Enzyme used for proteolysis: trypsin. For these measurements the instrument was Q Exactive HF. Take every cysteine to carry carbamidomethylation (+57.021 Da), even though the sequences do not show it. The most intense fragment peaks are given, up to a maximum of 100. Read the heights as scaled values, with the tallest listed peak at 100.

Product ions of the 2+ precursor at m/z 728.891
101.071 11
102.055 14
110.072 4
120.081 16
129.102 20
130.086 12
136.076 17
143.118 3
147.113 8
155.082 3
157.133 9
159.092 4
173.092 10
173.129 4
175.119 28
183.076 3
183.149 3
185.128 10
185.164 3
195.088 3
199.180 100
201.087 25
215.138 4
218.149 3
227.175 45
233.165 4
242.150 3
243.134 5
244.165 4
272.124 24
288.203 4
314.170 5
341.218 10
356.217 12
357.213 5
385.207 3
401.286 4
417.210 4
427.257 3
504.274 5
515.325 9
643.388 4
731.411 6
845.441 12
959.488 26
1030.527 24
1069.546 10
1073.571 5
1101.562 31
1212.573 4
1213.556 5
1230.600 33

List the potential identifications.
* LIEAANDSQNLLR (near certain, 99%)

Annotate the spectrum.
y_1 = 175.12; y_2 = 288.20; y_3 = 401.29; y_4 = 515.33; y_5 = 643.39; y_7 = 845.44; y_8 = 959.49; y_9 = 1030.53; y_10 = 1101.56; y_11 = 1230.60; b_2 = 227.18; b_3 = 356.22; b_4 = 427.26; a_2 = 199.18; int. EA-CO = 173.09; int. EA-H2O = 183.08; int. EA = 201.09; int. IE-CO = 215.14; int. IE = 243.13; int. EAA = 272.12; int. IEA = 314.17; int. NLL = 341.22; int. IEAA = 385.21; imm Q = 101.07; imm E = 102.06

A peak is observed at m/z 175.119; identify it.
That's y_1 at m/z 175.119, in other words the last residue (R), charge 1+.

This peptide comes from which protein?
Lipoxygenase (LOC106794093, I1NE45), residues 371 to 383.

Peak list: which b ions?
b2, b3 and b4.

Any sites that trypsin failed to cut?
Count: 0.